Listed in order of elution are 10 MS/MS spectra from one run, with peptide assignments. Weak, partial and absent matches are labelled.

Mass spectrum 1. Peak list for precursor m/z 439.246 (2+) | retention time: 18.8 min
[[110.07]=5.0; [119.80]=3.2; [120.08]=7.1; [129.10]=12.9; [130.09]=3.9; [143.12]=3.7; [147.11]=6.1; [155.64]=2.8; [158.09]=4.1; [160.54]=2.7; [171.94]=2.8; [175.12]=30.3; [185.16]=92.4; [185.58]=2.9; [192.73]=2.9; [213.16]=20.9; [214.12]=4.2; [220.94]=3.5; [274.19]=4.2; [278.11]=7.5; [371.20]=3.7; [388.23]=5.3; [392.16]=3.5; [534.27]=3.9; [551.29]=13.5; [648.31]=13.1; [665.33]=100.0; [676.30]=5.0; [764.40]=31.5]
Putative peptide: IVNYNVR
Conf.: 98%
Other possibilities: none in contention
Elemental formula: C39H64N12O11 | Backbone bonds with an ion: 6 of 6 | Order not shown by the fragments: none
Matched peaks:
y1 +R 175.12
y2 +V 274.19
y3 +N 388.23
y4 +Y 551.29
y5 +N 665.33
y6 +V 764.40
b2 +IV 213.16
y1-NH3 158.09
y3-NH3 371.20
y4-NH3 534.27
y5-NH3 648.31
a2 185.16
int(VN) 214.12
int(NY) 278.11

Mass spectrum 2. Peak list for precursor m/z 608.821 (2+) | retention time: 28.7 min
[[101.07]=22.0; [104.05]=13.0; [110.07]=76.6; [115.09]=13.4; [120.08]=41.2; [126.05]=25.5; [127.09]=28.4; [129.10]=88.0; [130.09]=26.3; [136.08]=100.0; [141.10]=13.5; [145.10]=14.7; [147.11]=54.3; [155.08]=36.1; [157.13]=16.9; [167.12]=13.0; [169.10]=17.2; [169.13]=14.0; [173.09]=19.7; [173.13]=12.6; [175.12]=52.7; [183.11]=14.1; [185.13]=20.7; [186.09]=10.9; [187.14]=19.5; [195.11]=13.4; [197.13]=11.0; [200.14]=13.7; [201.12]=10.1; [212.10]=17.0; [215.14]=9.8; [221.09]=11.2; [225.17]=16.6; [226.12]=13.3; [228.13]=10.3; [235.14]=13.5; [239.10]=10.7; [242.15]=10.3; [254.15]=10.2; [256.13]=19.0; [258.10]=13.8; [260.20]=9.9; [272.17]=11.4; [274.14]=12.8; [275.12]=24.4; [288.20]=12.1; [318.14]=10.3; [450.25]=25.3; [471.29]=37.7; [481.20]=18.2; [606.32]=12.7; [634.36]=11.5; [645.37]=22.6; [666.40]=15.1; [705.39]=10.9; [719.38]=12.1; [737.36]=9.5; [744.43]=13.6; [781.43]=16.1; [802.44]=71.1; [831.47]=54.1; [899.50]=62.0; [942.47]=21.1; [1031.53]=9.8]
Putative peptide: YGPPPAYPNLK
Conf.: 99%
Other possibilities: none in contention
Elemental formula: C59H85N13O15 | Backbone bonds with an ion: 8 of 10 | Source protein: PSP proline-rich domain-containing protein (PCOR1329_LOCUS75537, A0ABN9XG28) | Location: 393-403 | Order not shown by the fragments: Y1-G2, P8-N9
Matched peaks:
y1 +K 147.11
y2 +L 260.20
y4 +PN 471.29
y5 +Y 634.36
y6 +A 705.39
y7 +P 802.44
y8 +P 899.50
y8(2+) 450.25
b2 +YG 221.09
b3 +P 318.14
y1-H2O 129.10
y1-NH3 130.09
imm(Y) 136.08

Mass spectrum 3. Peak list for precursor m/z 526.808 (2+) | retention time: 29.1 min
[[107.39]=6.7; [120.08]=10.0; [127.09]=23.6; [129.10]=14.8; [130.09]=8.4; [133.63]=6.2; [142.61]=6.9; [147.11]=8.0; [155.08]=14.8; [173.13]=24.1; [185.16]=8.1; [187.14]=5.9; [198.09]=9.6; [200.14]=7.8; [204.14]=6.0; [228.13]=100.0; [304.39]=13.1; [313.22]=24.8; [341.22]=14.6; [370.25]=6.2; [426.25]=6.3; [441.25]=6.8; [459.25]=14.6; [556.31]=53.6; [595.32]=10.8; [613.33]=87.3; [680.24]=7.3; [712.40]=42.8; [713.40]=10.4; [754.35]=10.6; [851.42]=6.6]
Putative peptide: GGLLVGPPGTGK
Conf.: 98%
Other possibilities: none in contention
Elemental formula: C47H81N13O14 | Backbone bonds with an ion: 7 of 11 | Order not shown by the fragments: G1-L3, P8-T10
Matched peaks:
y1 +K 147.11
y2 +G 204.14
y5 +PGT 459.25
y6 +P 556.31
y7 +G 613.33
y8 +V 712.40
b3 +GGL 228.13
b4 +L 341.22
y1-H2O 129.10
y1-NH3 130.09
y5-H2O 441.25
y7-H2O 595.32
a3 200.14
a4 313.22
int(GP-CO) 127.09
int(GP) 155.08

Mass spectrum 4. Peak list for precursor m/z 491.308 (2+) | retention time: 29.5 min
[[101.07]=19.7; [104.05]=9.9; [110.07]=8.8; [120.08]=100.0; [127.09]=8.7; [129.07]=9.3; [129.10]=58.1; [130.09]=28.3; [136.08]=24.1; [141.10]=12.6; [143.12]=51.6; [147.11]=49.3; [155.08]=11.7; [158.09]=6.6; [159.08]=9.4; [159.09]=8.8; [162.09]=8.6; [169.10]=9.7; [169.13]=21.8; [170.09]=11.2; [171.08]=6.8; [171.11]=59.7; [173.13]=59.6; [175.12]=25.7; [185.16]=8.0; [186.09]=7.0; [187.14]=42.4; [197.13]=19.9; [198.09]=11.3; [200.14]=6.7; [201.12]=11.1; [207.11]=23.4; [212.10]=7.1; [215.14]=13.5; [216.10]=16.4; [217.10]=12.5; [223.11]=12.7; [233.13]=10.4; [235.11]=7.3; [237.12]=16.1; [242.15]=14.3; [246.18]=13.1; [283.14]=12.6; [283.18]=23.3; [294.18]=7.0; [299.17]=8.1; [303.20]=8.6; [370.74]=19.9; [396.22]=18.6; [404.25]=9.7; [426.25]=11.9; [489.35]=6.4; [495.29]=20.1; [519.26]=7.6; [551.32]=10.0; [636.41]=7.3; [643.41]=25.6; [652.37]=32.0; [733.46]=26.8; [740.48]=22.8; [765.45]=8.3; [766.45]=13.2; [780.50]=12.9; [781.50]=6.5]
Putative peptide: GLAGPVVLQK
Conf.: 60%
Other possibilities: none in contention
Matched peaks:
y1 +K 147.11
y7(2+) 370.74
b2 +GL 171.11
b3 +A 242.15
b4 +G 299.17
b5 +P 396.22
b6 +V 495.29
y1-H2O 129.10
y1-NH3 130.09
a2 143.12
imm(Q) 101.07

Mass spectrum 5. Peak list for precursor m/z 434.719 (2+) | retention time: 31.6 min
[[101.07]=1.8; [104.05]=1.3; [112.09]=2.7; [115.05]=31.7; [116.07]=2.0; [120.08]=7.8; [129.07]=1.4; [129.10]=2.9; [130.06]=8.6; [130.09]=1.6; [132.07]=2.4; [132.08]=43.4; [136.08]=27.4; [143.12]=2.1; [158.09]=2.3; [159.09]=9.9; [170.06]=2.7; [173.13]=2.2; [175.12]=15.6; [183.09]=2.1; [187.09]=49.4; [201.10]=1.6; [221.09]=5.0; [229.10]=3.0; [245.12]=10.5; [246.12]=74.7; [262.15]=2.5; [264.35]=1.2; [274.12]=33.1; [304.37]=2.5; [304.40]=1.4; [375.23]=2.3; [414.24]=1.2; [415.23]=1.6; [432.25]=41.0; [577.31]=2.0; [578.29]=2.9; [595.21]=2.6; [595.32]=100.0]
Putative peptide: unknown

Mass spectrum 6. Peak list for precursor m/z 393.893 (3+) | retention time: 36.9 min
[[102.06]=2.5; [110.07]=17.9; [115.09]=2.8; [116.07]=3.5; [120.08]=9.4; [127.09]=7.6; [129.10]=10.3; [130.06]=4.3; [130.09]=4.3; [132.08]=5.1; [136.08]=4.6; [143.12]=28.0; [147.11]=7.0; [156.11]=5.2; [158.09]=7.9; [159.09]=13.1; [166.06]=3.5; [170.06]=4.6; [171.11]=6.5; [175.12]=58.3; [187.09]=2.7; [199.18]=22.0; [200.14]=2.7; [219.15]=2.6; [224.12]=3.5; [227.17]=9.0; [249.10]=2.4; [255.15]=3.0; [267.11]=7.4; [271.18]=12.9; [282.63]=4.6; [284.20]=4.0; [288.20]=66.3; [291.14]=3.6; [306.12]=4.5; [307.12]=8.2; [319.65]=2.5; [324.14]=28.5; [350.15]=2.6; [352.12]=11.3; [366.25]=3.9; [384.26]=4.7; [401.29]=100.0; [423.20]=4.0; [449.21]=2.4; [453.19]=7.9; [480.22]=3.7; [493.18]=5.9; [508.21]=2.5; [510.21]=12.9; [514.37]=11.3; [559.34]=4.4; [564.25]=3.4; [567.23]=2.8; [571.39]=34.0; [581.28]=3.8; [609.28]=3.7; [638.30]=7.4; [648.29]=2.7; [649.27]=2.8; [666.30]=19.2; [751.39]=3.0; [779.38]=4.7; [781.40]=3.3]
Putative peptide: WDGLHGLLLR
Conf.: 85%
Other possibilities: none in contention
Elemental formula: C55H86N16O13 | Backbone bonds with an ion: 5 of 9 | Source protein: Uncharacterized protein (PCOR1329_LOCUS59017, A0ABN9VNP1) | Location: 59-68 | Order not shown by the fragments: W1-H5
Matched peaks:
y1 +R 175.12
y2 +L 288.20
y3 +L 401.29
y4 +L 514.37
y5 +G 571.39
b5 609.28
b6 +G 666.30
b7 +L 779.38
y1-NH3 158.09
y2-NH3 271.18
y3-NH3 384.26
b6-H2O 648.29
a5 581.28
a6 638.30
a7 751.39
int(GL-CO) 143.12
int(GL) 171.11
int(LL-CO) 199.18
int(LL) 227.17
int(GLL) 284.20
int(DGLH) 423.20
imm(H) 110.07
imm(W) 159.09

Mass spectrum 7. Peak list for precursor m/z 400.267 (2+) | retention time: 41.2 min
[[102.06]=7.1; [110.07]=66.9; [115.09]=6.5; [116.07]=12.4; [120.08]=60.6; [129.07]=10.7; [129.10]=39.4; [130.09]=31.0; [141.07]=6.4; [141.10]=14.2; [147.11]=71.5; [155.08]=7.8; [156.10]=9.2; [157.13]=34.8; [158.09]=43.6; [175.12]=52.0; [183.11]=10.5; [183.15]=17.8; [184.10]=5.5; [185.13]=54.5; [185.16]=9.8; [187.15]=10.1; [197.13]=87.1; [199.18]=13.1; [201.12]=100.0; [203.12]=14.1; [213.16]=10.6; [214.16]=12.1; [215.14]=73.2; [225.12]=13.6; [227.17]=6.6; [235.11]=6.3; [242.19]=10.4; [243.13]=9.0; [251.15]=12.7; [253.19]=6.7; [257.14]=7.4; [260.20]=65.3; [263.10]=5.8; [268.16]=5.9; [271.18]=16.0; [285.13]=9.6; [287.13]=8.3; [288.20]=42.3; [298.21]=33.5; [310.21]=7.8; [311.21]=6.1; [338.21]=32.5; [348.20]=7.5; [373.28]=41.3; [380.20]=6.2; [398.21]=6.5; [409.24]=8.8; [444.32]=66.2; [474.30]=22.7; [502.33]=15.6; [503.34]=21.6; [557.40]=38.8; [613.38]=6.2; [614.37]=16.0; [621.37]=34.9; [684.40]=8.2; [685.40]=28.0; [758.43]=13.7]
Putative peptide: ELLALLK
Conf.: 90%
Other possibilities: none in contention
Elemental formula: C38H70N8O10 | Backbone bonds with an ion: 5 of 6 | Order not shown by the fragments: E1-L2
Matched peaks:
y1 +K 147.11
y2 +L 260.20
y3 +L 373.28
y4 +A 444.32
y5 +L 557.40
b2 +EL 243.13
y1-H2O 129.10
y1-NH3 130.09
y2-H2O 242.19
b2-H2O 225.12
b3-H2O 338.21
b4-H2O 409.24
a1 102.06
a2 215.14
int(LLA) 298.21

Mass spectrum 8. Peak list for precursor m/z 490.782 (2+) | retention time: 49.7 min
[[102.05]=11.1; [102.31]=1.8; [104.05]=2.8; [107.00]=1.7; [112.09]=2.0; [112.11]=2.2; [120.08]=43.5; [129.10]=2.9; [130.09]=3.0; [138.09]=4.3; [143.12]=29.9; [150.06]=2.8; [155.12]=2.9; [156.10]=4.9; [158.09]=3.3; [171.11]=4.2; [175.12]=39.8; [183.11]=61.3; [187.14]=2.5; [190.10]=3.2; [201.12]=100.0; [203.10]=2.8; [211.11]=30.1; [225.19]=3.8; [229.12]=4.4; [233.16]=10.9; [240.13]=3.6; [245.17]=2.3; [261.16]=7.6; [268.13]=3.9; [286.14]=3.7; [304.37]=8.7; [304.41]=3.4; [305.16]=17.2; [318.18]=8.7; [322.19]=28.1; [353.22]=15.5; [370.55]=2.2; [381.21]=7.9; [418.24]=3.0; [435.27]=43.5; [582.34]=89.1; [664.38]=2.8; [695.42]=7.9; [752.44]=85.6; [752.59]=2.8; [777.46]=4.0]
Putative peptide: EVGLFLFR
Conf.: 95%
Other possibilities: none in contention
Elemental formula: C48H73N11O11 | Backbone bonds with an ion: 6 of 7 | Source protein: Golgi apparatus protein 1 (PCOR1329_LOCUS17230, A0ABN9R5X8) | Location: 59-66 | Order not shown by the fragments: E1-V2
Matched peaks:
y1 +R 175.12
y2 +F 322.19
y3 +L 435.27
y4 +F 582.34
y5 +L 695.42
y6 +G 752.44
b2 +EV 229.12
b3 +G 286.14
y1-NH3 158.09
y2-NH3 305.16
y3-NH3 418.24
b2-H2O 211.11
b3-H2O 268.13
b4-H2O 381.21
a1 102.05
a2 201.12
int(GL-CO) 143.12
int(GL) 171.11
int(LF-CO) 233.16
int(LF) 261.16
int(GLF) 318.18
imm(R-NH3) 112.09
imm(F) 120.08

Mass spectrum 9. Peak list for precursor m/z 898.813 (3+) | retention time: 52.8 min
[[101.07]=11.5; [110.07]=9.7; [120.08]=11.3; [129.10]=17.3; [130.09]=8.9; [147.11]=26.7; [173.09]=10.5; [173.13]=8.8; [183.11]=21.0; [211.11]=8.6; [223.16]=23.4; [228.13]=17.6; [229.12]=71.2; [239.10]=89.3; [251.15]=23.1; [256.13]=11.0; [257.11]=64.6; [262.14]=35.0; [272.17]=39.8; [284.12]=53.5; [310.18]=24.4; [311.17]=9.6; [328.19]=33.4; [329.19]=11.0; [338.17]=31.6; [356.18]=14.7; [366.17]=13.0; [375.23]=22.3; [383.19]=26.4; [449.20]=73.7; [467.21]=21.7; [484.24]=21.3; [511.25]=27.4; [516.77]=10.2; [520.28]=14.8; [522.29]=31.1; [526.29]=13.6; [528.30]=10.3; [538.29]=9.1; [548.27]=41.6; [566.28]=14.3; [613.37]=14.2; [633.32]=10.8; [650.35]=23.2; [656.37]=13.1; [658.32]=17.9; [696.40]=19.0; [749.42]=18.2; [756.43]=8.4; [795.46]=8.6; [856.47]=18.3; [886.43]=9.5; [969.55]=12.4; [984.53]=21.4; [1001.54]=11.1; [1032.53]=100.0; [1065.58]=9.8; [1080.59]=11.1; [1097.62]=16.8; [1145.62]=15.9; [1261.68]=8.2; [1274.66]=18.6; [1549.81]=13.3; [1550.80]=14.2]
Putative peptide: unidentified

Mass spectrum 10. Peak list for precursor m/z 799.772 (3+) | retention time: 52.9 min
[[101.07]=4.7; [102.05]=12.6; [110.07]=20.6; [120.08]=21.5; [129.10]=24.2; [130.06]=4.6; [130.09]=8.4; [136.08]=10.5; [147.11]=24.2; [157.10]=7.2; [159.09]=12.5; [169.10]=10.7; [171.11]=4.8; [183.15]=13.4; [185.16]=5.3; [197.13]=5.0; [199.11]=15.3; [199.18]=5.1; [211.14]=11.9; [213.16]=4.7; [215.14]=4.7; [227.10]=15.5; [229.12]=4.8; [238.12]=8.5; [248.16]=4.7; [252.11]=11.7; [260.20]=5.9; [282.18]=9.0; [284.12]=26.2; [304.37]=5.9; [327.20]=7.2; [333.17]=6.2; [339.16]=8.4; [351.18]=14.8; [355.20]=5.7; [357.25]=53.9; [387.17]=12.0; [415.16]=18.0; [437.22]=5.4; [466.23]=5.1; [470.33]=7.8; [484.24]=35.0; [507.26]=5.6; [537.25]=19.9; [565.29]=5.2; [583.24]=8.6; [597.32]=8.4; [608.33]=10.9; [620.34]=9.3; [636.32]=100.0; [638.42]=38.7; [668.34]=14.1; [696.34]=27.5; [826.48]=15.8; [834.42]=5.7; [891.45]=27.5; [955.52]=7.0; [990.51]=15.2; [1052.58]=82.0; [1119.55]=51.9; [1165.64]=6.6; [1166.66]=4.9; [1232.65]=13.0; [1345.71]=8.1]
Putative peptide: unidentified

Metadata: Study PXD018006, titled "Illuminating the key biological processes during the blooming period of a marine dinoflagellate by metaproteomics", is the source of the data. Sample species: Prorocentrum donghaiense. Conditions of this sample: material: cells (field phytoplankton); setting: coastal sea, dinoflagellate bloom area; extract: tryptic peptides, high-pH reversed-phase fraction. Enzyme: trypsin. Instrument: Q Exactive HF (fragmentation by HCD).